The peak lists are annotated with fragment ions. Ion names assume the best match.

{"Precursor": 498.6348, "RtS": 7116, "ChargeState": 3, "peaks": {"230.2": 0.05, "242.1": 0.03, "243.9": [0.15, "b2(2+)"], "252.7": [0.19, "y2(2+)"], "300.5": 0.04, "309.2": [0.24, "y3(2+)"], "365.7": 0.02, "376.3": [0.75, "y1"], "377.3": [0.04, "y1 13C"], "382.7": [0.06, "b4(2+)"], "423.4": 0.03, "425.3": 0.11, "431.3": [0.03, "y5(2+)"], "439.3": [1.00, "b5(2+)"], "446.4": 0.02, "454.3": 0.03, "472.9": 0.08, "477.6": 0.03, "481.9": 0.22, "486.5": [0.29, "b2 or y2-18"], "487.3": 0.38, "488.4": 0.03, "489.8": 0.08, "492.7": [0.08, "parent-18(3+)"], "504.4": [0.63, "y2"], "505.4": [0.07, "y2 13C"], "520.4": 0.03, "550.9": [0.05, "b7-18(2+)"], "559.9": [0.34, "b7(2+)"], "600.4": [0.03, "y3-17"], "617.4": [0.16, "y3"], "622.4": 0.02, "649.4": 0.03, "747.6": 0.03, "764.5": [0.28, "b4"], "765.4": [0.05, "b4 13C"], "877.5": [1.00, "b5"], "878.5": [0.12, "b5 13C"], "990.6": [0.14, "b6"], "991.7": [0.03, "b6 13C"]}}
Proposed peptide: K(+229.16)QM(+15.99)MLIQK(+229.16)
Certainty: 65%
Alternatives: other (35%)
Observed mass: 1492.883 Da

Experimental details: Derived from Homo sapiens. Recorded for this sample: run type: fraction series; strain: Jurkat; material: cells; health: T-cell acute lymphoblastic leukemia cell line; time: 4 hours; tmt channels: vehicle (DMSO) x3, ALV1 1 µM, ALV2 1 µM; fraction: 9. Enzyme used for proteolysis: trypsin. Tandem mass spectra were obtained on Orbitrap Fusion Lumos by means of CID fragmentation. Expect fragment mass errors of up to 0.5 m/z.